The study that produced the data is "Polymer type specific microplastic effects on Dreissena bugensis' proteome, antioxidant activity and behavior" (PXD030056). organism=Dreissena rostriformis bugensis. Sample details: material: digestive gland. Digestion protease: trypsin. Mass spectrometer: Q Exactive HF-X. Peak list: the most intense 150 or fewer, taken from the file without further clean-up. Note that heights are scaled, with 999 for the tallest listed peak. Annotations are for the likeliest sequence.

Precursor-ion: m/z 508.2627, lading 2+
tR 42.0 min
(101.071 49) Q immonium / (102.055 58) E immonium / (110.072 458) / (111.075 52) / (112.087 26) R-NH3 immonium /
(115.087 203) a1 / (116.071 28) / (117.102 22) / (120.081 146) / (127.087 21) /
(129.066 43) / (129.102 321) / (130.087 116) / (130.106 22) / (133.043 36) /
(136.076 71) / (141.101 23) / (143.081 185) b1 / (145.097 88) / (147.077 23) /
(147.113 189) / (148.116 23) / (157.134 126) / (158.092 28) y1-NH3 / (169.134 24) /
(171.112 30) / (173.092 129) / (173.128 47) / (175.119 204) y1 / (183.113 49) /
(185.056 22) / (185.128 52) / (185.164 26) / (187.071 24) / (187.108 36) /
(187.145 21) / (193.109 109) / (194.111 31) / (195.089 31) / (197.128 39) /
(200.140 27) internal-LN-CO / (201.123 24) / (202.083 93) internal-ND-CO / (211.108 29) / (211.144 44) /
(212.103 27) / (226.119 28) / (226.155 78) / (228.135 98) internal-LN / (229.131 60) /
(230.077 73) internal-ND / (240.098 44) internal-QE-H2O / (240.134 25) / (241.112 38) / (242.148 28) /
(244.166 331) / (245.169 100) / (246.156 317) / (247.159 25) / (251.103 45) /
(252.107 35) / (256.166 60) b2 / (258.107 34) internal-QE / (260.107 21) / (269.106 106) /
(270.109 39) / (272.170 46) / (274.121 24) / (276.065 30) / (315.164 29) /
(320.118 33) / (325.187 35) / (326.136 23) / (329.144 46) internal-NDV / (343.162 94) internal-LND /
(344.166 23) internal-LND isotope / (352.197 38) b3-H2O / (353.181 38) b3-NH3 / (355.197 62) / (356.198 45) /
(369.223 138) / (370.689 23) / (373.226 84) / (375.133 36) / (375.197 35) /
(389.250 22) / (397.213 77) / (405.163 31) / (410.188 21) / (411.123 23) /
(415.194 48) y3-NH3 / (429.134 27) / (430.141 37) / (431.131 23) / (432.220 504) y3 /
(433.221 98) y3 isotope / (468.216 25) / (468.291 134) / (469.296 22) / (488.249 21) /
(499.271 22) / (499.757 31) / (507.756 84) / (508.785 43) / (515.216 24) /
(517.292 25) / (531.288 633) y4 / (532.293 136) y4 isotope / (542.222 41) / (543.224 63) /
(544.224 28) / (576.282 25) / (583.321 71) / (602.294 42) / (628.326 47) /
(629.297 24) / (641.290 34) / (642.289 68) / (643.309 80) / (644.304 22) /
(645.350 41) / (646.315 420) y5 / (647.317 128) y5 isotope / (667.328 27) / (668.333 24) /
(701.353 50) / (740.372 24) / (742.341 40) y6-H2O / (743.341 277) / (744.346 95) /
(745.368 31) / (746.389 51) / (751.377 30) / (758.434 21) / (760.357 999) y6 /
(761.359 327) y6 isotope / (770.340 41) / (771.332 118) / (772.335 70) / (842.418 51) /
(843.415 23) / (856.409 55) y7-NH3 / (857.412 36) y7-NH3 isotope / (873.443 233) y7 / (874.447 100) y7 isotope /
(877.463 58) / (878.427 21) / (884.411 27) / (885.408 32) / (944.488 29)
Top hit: (carb)-VLNDVQER (confidence 80%)
Observed mass: 1014.511 Da